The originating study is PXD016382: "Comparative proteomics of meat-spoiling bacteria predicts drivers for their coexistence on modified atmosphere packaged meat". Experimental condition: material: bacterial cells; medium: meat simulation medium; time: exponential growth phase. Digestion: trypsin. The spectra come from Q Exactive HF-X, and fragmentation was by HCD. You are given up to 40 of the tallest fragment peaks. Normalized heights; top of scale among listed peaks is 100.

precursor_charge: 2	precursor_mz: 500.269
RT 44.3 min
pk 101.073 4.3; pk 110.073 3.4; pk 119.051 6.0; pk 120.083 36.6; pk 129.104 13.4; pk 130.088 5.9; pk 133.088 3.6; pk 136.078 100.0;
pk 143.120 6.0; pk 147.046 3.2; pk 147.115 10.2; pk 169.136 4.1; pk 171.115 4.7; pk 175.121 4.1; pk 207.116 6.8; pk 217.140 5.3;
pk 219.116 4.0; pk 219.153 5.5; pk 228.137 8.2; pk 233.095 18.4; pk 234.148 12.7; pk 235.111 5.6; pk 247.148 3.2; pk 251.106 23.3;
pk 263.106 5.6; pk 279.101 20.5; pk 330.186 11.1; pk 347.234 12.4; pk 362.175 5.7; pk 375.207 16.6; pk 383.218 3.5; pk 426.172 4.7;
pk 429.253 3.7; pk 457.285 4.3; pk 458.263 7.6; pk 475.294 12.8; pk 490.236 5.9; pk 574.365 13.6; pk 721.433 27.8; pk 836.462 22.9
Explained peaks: {"y(1) +K": 147.115, "y(2) +S": 234.148, "y(3) +I": 347.234, "y(4) +Q": 475.294, "y(5) +V": 574.365, "y(6) +F": 721.433, "y(7) +D": 836.462, "b(2) +YD": 279.101, "b(3) +F": 426.172, "y(1)-H2O": 129.104, "y(1)-NH3": 130.088, "y(4)-H2O": 457.285, "y(4)-NH3": 458.263, "a(2)": 251.106, "internal FV-CO": 219.153, "internal VQ": 228.137, "internal DF-CO": 235.111, "internal FV": 247.148, "internal DF": 263.106, "internal DFV": 362.175, "internal FVQ": 375.207, "internal DFVQ": 490.236, "imm. Q": 101.073, "imm. F": 120.083, "imm. Y": 136.078}
Likeliest peptide: YDFVQISK (prob. 0.99)
Mods: none; Formula: C47H70N10O14; Calculated monoisotopic mass: 998.5073 Da; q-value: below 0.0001; Precursor neutral mass: 998.523 Da